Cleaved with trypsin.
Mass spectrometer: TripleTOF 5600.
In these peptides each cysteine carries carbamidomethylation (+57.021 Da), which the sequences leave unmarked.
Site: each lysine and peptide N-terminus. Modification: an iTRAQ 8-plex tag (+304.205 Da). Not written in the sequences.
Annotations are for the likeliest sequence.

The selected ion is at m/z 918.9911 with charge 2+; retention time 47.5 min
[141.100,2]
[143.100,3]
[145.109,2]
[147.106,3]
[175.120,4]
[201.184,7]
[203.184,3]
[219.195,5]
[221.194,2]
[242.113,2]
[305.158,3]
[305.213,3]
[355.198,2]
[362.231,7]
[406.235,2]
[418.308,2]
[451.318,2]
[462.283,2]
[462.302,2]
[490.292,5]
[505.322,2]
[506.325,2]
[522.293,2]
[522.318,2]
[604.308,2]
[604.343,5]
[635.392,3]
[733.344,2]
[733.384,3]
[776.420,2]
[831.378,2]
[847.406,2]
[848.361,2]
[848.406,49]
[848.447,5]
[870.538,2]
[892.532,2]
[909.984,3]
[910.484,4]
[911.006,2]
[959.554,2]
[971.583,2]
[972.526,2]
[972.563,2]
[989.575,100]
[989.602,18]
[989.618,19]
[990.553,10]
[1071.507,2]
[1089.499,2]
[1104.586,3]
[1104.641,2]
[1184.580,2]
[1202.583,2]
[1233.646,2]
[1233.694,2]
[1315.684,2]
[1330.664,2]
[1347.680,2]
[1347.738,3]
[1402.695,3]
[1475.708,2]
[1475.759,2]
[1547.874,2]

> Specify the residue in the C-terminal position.
The residue is arginine (R).

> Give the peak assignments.
175.120 = y1+ +R; 522.293 = y4+ +SLF; 635.392 = y5+ +L; 892.532 = y8+ +GSL; 989.575 = y9+ +P; 1104.586 = y10+ +D; 1233.646 = y11+ +E; 1347.680 = y12+ +N; 1475.759 = y13+ +Q; 362.231 = b1+ +G; 490.292 = b2+ +Q; 604.343 = b3+ +N; 733.384 = b4+ +E; 848.406 = b5+ +D; 1089.499 = b8+ +PGS; 1202.583 = b9+ +L; 1315.684 = b10+ +L; 1402.695 = b11+ +S; 305.158 = y2-NH3+; 971.583 = y9-H2O+; 972.563 = y9-NH3+; 1330.664 = y12-NH3+; 831.378 = b5-NH3+; 1071.507 = b8-H2O+; 1184.580 = b9-H2O+; 462.302 = a2+; 909.984 = parent-H2O++; 910.484 = parent-NH3++; 242.113 = int(PGS); 355.198 = int(PGSL); 305.213 = intact tag

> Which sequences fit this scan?
GQNEDPGSLLSLFR (prob. 99%)

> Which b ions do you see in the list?
b1, b2, b3, b4, b5, b8, b9, b10 and b11.